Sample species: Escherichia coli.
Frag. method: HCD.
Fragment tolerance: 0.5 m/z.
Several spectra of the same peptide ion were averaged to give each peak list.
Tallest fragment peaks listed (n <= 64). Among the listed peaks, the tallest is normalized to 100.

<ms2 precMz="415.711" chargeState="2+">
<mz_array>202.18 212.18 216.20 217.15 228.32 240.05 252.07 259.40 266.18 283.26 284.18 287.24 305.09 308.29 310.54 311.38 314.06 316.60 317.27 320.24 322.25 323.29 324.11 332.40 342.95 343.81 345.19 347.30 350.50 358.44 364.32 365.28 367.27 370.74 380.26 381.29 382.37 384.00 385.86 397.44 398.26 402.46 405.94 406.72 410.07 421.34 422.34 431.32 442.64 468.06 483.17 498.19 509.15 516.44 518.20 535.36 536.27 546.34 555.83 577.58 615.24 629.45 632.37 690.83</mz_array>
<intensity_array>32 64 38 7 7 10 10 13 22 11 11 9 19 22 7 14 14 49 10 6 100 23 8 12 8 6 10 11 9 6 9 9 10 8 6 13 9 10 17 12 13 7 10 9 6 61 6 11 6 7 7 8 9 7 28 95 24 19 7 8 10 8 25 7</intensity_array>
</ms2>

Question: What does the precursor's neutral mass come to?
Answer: From (m/z − 1.00728) × 2 we get 829.407 Da.

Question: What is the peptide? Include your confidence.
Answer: Q(pyro)SPNVFR (confidence 95%)

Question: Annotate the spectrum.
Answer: 322.25 (y2), 421.34 (y3), 535.36 (y4), 632.37 (y5), 316.60 (y5^2), 410.07 (b4), 509.15 (b5), 422.34 (y3 13C), 536.27 (y4 13C)